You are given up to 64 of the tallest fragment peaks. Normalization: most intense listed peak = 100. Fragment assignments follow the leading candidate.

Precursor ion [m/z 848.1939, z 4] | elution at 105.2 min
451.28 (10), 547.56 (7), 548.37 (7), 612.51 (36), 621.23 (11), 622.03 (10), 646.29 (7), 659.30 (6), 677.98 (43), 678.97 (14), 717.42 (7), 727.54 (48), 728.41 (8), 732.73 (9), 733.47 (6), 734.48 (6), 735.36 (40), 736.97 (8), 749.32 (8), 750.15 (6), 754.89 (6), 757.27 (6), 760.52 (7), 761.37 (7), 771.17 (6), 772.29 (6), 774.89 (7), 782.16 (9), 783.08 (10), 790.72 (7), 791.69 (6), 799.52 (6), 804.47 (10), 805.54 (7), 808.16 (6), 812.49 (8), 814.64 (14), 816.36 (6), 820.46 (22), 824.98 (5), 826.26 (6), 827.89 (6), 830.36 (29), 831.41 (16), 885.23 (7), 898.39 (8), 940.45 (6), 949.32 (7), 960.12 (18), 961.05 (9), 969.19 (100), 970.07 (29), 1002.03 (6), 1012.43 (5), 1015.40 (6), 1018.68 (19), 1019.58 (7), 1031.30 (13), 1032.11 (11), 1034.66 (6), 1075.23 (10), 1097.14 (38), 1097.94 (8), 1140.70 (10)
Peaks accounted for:
659.30	y5
969.19	y17^2
1018.68	y18^2 +V
1075.23	y19^2 +L
898.39	b5
677.98	b9^2
727.54	b10^2 +V
960.12	y17-18^2
733.47	b4-18
Top hit: [TMTpro]-VMSEM[Oxidation]LTELVPTQAEPADLELLQELNR
P(correct): 0.50
Close rivals: [TMTpro]-VM[Oxidation]SEMLTELVPTQAEPADLELLQELNR - 0.40
Species: Homo sapiens
Neutral mass: 3388.746 Da

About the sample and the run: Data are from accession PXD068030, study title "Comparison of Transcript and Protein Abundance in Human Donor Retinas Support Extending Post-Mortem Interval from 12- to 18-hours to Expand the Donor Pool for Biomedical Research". The sample was obtained from Homo sapiens. Sample details: material: retina (macular punch inferior to fovea); mixed in multiplex: post-mortem interval 12 h and 18 h, 7 donors; fraction: high pH fraction 24% acetonitrile. Digestion was done with trypsin. The peptide ions were fragmented by CID; the mass spectrometer was Orbitrap Eclipse. Fragment m/z values are accurate only to about 0.5.